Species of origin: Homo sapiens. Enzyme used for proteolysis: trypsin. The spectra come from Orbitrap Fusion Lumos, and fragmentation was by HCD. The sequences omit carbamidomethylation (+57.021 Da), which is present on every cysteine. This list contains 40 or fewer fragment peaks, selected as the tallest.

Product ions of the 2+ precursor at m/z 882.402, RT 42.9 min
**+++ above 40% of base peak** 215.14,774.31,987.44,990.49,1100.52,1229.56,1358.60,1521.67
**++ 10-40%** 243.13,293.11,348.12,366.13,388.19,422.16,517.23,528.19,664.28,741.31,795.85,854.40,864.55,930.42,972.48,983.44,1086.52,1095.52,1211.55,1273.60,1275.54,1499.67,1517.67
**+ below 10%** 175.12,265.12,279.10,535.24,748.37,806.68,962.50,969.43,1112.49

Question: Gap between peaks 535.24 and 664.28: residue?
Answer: Delta = 129.04; match: glutamate (E) (residue mass 129.04).

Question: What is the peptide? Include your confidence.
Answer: EIYEELGRPGEEDLD, 0.99

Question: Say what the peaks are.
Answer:
774.31: y(7)
930.42: y(8)
987.44: y(9)
1100.52: y(10)
1229.56: y(11)
1358.60: y(12)
1521.67: y(13)
243.13: b(2)
535.24: b(4)
664.28: b(5)
990.49: b(8)
1273.60: b(11)
1517.67: b(13)
969.43: y(9)-H2O
1211.55: y(11)-H2O
388.19: b(3)-H2O
517.23: b(4)-H2O
972.48: b(8)-H2O
1499.67: b(13)-H2O
215.14: a(2)
962.50: a(8)
265.12: int YE-CO
293.11: int YE
422.16: int YEE
528.19: int PGEED

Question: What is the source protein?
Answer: Zinc finger MYM-type protein 3 (ZMYM3, Q14202), residues 1356 to 1370.